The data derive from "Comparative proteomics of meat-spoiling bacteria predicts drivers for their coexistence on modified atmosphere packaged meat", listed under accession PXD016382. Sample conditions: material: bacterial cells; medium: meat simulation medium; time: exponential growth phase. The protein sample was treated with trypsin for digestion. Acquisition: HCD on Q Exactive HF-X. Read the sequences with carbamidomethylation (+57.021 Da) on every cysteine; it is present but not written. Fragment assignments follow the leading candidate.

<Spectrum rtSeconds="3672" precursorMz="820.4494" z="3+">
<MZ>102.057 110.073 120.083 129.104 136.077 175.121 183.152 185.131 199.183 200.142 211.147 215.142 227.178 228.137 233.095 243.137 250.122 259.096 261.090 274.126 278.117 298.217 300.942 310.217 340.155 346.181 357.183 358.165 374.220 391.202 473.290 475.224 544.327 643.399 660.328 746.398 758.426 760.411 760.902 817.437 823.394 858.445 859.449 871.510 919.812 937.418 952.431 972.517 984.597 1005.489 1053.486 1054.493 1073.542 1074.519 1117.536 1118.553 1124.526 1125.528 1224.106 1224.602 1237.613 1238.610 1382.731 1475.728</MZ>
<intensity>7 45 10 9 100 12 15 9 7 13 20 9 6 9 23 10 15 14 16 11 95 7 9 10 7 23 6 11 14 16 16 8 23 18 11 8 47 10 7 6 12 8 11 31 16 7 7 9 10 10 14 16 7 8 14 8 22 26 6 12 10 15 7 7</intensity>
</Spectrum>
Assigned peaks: 102.057 is a1 | 120.083 is imm(F) | 175.121 is y1 | 259.096 is b2 | 340.155 is b3-H2O | 358.165 is b3 | 374.220 is y3 | 473.290 is y4 | 544.327 is y5 | 643.399 is y6 | 758.426 is y7 | 871.510 is y8 | 984.597 is y9 | 1475.728 is b13
Call: EEVLFKPMVDTGELIDVAVAQR - 0.90
Formula: C109H179N27O35S
Explained intensity: 23%
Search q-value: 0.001
Protein match: tRNA epoxyqueuosine(34) reductase QueG (queG, A0AAW9KA88)
Species: Carnobacterium maltaromaticum
Precursor neutral mass: 2458.326 Da
Order taken from the database: L4-E13, A20-Q21